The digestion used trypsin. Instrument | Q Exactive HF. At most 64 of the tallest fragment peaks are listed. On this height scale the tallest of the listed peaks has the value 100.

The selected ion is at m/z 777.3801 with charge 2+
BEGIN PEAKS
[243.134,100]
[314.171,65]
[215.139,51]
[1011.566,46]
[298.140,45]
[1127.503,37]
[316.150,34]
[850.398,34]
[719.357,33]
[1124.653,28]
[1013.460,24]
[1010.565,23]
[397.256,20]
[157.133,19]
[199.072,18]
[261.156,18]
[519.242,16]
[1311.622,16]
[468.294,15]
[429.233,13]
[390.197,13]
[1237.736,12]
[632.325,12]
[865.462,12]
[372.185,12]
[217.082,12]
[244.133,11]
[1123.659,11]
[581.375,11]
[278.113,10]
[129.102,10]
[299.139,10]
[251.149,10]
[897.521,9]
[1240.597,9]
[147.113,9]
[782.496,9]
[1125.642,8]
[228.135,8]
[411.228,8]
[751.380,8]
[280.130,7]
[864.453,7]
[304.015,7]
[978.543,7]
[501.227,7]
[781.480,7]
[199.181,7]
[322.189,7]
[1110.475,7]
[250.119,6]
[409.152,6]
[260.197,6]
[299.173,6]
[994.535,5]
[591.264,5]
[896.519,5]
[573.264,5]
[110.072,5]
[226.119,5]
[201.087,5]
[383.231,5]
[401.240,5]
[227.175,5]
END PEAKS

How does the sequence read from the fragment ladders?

In neutral form, the 2+ precursor at m/z 777.3801 has a mass of 1552.746 Da.

From the C-terminus, the y series, with water plus one proton (19.018) as its origin:
y1 147.113: +128.095 = K
y2 261.156: +114.043 = N
y3 390.197: +129.041 = E
y4 519.242: +129.045 = E
y5 632.325: +113.083 = L/I
y6 719.357: +87.032 = S
y7 850.398: +131.041 = M
y8 1013.460: +163.062 = Y
y9 1127.503: +114.043 = N
y10 1240.597: +113.094 = L/I
y11 1311.622: +71.025 = A
Going from the last y ion to the whole peptide (MH+): 242.13 = maybe E + L/I, or K + N; order not shown

b-ion series, N-terminus onward, starting at 1.007 (a proton):
b2 243.134: +242.127 = maybe E + L/I, or K + N; order not shown
b3 314.171: +71.037 = A

Sequence with mass gaps: {242.127}ALNYMSLEENK. L stands for leucine or isoleucine, which have the same mass.

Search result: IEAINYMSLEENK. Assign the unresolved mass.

The gap of 242.127 is IE, calculated 242.127.
The whole peptide comes to 1552.744 Da, against 1552.746 measured.

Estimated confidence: firm
What each peak is: [(129.102, "y1-H2O"), (147.113, "y1"), (201.087, "int EA"), (215.139, "a2"), (228.135, "int IN"), (243.134, "b2"), (250.119, "int NY-CO"), (261.156, "y2"), (278.113, "int NY"), (299.173, "int AIN"), (314.171, "b3"), (372.185, "y3-H2O"), (390.197, "y3"), (409.152, "int NYM"), (501.227, "y4-H2O"), (519.242, "y4"), (632.325, "y5"), (719.357, "y6"), (850.398, "y7"), (1013.460, "y8"), (1110.475, "y9-NH3"), (1127.503, "y9"), (1240.597, "y10"), (1311.622, "y11")]
Further peaks fit a co-eluting peptide: ESVLINDTVIAHIK, 2+, precursor 776.44. Ions: b2 217.082, y2 260.197, b3 316.150, y3 397.256, b4 429.233, y4 468.294, y5 581.375, y8 896.519, y9 1010.565